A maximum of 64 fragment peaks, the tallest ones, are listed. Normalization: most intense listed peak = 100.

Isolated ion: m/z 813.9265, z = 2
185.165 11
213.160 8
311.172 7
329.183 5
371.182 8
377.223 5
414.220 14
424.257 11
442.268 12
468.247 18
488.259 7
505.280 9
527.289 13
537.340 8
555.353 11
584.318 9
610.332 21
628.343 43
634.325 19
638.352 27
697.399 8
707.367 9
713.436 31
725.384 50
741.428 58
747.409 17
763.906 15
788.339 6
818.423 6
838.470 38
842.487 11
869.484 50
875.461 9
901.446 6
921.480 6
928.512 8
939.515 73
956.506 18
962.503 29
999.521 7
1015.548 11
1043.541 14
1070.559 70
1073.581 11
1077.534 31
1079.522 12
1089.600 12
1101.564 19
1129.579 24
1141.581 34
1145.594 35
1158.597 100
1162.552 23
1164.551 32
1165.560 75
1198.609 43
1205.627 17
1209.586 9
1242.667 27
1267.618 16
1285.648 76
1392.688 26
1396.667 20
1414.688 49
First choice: VLESGAMTLSGLGTYK
Probability: 0.99
Also possible: none found
Formula: C71H119N17O24S | Calculated mass: 1625.8335 Da | Mass error: +3.1 ppm | Explained intensity: 34% | Protein match: protein disulfide-isomerase (BN1205_064730, B9PM19) | Protein positions: 84-99 | Organism: Toxoplasma gondii
Assignments:
1285.648 → y13
939.515 → y9
1070.559 → y10
725.384 → y7
1414.688 → y14
1198.609 → y12
838.470 → y8
638.352 → y6
1396.667 → y14-18
634.325 → y13-18^2
468.247 → y4
185.165 → a2
707.367 → y7-18
213.160 → b2
329.183 → int. GLGT

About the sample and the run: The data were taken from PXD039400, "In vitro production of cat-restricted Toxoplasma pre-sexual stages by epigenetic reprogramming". The study's record names Homo sapiens and Toxoplasma gondii RH. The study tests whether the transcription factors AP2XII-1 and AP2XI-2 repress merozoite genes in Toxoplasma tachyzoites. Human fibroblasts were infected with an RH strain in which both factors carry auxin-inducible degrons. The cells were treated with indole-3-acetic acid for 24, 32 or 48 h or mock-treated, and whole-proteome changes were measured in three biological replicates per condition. Recorded for this sample: strain: RH AP2XII-1 mAID / AP2XI-2 mAID; material: infected human foreskin fibroblast cells; genotype: AP2XII-1 and AP2XI-2 conditional double knockdown (auxin-inducible degron); treatment: indole-3-acetic acid (AP2 depletion); time: 48 h; medium: DMEM with 10% fetal bovine serum. Protease: trypsin. MS instrument: Q Exactive HF.